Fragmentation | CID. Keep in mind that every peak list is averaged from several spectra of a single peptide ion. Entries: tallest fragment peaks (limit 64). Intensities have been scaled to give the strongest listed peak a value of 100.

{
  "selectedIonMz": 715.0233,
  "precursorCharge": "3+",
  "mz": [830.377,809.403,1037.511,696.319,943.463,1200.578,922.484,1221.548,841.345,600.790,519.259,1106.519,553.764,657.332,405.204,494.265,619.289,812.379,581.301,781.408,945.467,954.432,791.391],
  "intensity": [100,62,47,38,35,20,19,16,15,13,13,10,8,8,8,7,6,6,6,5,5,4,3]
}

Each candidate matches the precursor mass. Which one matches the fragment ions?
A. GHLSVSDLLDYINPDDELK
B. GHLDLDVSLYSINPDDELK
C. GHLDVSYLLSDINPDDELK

Choose A, GHLSVSDLLDYINPDDELK. Matched ions (b and y): 17 for A, 6 for B and 6 for C.

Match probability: 99%
Peak identities: 405.204: b8^2; 494.265: b5; 519.259: b10^2; 553.764: y9^2; 581.301: b6; 600.790: b11^2; 619.289: y5; 657.332: b12^2; 696.319: b7; 781.408: a8; 791.391: b8-H2O; 809.403: b8; 830.377: y7; 922.484: b9; 943.463: y8; 1037.511: b10; 1106.519: y9; 1200.578: b11; 1221.548: y10